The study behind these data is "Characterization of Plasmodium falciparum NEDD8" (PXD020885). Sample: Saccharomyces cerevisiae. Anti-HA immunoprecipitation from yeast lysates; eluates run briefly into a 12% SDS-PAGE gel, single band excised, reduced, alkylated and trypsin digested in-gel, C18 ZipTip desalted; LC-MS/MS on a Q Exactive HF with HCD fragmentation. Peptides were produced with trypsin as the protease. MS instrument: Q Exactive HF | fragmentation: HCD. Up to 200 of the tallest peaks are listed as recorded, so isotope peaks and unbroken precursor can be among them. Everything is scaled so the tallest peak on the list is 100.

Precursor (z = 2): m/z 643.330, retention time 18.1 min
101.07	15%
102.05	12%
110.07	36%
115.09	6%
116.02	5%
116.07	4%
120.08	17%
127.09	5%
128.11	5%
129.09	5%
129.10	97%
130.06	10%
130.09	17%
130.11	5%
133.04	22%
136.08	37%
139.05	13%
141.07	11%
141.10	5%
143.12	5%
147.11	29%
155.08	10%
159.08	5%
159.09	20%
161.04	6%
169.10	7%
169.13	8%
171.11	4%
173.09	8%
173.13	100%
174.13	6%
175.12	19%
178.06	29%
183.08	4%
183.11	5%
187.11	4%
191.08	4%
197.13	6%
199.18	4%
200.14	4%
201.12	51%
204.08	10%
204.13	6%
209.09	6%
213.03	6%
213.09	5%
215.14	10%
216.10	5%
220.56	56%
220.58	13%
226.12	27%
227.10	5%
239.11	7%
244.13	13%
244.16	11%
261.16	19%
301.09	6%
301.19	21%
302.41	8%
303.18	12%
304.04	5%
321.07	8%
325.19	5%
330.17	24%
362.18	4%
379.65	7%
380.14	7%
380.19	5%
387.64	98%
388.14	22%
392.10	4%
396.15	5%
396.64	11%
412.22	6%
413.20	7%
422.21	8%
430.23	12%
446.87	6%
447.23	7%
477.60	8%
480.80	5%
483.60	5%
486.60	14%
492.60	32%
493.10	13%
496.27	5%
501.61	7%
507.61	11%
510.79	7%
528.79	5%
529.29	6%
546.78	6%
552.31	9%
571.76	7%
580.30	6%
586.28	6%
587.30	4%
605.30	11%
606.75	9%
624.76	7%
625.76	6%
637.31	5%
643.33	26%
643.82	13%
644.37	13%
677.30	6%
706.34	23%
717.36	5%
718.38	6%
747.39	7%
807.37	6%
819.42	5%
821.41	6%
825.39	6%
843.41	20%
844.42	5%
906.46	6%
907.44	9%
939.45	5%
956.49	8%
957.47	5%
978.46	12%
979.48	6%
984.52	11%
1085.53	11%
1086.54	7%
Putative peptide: SIELHTGTWNK
Estimated confidence: 99%
Competing matches: none close
Modified residues: none
Elemental formula: C57H88N16O18
Explained intensity: 39%
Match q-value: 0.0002
Annotated peaks: 102.05 is immonium E | 110.07 is immonium H | 129.10 is y1-H2O | 130.09 is y1-NH3 | 130.11 is y1-H2O 13C | 147.11 is y1 | 159.09 is immonium W | 173.13 is a2 | 174.13 is a2 13C | 183.11 is b2-H2O | 201.12 is b2 | 244.13 is y2-NH3 | 261.16 is y2 | 330.17 is b3 | 413.20 is y7-H2O^2 | 422.21 is y7^2 | 447.23 is y3 | 552.31 is a5 | 580.30 is b5 | 587.30 is y5-H2O | 605.30 is y5 | 643.33 is precursor^2 | 643.82 is precursor^2 13C | 706.34 is y6 | 821.41 is b8-H2O | 825.39 is y7-H2O | 843.41 is y7 | 844.42 is y7 13C | 939.45 is y8-NH3 | 956.49 is y8 | 1085.53 is y9 | 1086.54 is y9 13C